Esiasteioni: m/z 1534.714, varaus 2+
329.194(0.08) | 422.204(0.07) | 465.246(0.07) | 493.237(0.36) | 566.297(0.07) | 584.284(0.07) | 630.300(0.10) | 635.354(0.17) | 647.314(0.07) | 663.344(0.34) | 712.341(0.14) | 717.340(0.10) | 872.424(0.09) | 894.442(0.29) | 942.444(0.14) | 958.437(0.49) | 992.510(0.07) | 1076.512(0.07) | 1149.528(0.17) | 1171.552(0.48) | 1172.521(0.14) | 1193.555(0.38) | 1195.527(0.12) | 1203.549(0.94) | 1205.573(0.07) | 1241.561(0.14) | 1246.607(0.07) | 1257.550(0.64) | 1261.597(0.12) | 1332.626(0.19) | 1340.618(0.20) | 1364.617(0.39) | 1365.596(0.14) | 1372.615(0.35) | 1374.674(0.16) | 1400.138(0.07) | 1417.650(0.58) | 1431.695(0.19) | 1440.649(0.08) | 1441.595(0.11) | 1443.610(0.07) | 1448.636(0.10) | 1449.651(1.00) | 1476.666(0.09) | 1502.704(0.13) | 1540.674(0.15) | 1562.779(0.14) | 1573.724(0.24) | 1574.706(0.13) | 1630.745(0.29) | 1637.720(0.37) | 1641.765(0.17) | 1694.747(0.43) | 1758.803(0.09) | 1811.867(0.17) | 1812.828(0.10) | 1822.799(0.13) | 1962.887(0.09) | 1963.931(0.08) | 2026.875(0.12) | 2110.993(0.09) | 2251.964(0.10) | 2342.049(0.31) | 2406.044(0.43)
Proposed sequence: GLP[+15.9949]GPPGAPGPQGFQGPPGEP[+15.9949]GEP[+15.9949]GASGPM[+15.9949]GPR
How sure: doubtful
Alternative assignments: GLPGPP[+15.9949]GAPGPQGFQGPPGEP[+15.9949]GEP[+15.9949]GASGPM[+15.9949]GPR, doubtful
Identified fragments (best match):
- y3 +GPR, 329.194
- y6 +GPM[+15.9949], 630.300
- y7 +S, 717.340
- y10 +P[+15.9949]GA, 958.437
- y13 +P[+15.9949]GE, 1257.550
- y15 +GE, 1443.610
- y16 +P, 1540.674
- y17 +P, 1637.720
- y18 +G, 1694.747
- y19 +Q, 1822.799
- y21 +GF, 2026.875
- y25, 2406.044
- y25 2+, 1203.549
- y29 2+, 1364.617
- y31 2+ +P[+15.9949]G, 1449.651
- b8, 663.344
- b14, 1246.607
- b15 +Q, 1374.674
- b16 +G, 1431.695
- b20, 1811.867
- b23 +P[+15.9949]GE, 2110.993
- y10-CH4SO, 894.442
- y13-CH4SO, 1193.555
- y16-CH4SO, 1476.666
- y17-CH4SO, 1573.724
- y18-CH4SO, 1630.745
- y19-CH4SO, 1758.803
- y21-CH4SO, 1962.887
- y29-CH4SO 2+, 1332.626
- y31-CH4SO 2+, 1417.650
- y31-H2O 2+, 1440.649
- b22-H2O, 1963.931
- precursor-CH4SO 2+, 1502.704
- internal-P[+15.9949]GPPG, 422.204
- internal-P[+15.9949]GPPGA, 493.237
- internal-PGPQGF, 584.284

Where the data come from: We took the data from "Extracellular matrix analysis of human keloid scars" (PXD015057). The material is from Homo sapiens. enzyme=trypsin. The spectra were recorded on Q Exactive.